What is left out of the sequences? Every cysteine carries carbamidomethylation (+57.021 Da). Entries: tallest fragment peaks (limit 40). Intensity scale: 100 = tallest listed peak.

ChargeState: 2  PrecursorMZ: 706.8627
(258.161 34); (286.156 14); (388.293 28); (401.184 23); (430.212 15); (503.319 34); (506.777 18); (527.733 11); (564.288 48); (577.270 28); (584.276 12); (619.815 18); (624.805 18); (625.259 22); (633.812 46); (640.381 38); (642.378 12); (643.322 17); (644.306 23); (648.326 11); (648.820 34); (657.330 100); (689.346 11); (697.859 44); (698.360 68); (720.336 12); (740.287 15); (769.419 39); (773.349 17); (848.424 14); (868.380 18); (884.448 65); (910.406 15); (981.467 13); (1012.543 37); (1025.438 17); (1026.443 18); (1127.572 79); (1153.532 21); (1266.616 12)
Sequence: VWDKDEHDKLK [very high, 99%]
Precursor mass error: +0.9 ppm
Matched intensity: 84%
Bonds covered: 10 of 10
Precursor neutral mass: 1411.711 Da
Residues the ladder does not order: none
Peaks accounted for:
388.293	y3 +KLK
503.319	y4 +D
640.381	y5 +H
769.419	y6 +E
884.448	y7 +D
1012.543	y8 +K
506.777	y8++
1127.572	y9 +D
564.288	y9++
657.330	y10++ +W
286.156	b2 +VW
401.184	b3 +D
644.306	b5 +KD
773.349	b6 +E
910.406	b7 +H
1025.438	b8 +D
1153.532	b9 +K
577.270	b9++
1266.616	b10 +L
633.812	b10++
648.326	y10-H2O++
648.820	y10-NH3++
624.805	b10-H2O++
258.161	a2
697.859	precursor-H2O++
430.212	int. WDK
698.360	precursor-H2O++ 13C
1026.443	b8 13C

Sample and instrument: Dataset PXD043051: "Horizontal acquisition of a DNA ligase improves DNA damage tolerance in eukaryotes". Sample species: Adineta vaga. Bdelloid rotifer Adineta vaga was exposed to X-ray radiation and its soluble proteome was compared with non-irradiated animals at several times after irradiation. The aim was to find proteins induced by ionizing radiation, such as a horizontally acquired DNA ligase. The digest was prepared with trypsin. The instrument was timsTOF Pro.